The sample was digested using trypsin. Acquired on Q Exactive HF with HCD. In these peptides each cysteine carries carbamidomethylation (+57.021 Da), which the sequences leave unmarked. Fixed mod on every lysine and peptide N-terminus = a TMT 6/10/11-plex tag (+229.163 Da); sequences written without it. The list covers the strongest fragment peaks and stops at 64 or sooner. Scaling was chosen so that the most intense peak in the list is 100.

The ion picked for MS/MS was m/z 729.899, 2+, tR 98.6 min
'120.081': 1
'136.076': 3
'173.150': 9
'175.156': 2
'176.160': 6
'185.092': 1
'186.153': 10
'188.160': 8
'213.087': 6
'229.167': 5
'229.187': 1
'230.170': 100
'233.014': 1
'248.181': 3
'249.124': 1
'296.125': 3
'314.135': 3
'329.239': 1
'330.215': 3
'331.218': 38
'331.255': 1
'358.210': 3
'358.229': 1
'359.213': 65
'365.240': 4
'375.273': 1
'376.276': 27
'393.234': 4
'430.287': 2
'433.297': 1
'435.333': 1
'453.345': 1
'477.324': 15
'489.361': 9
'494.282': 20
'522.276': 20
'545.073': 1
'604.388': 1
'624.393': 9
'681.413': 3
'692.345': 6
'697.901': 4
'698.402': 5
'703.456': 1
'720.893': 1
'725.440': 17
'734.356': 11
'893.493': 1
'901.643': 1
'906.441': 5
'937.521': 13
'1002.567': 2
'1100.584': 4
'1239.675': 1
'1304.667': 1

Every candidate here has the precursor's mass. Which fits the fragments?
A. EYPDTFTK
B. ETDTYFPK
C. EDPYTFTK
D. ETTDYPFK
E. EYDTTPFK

Candidate A: EYPDTFTK. The matched b and y ions number 9 for A, 3 for B, 7 for C, 3 for D and 5 for E.

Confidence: 99%
Assignments: 120.08 [F immonium] | 136.08 [Y immonium] | 185.09 [internal-PD-28] | 213.09 [internal-PD] | 230.17 [cleaved tag] | 249.12 [internal-TF] | 296.13 [internal-PDT-18] | 314.14 [internal-PDT] | 331.22 [a1] | 359.21 [b1] | 376.28 [y1] | 477.32 [y2] | 494.28 [a2] | 522.28 [b2] | 624.39 [y3] | 720.89 [p-18^2+] | 725.44 [y4] | 734.36 [b4] | 937.52 [y6] | 1100.58 [y7]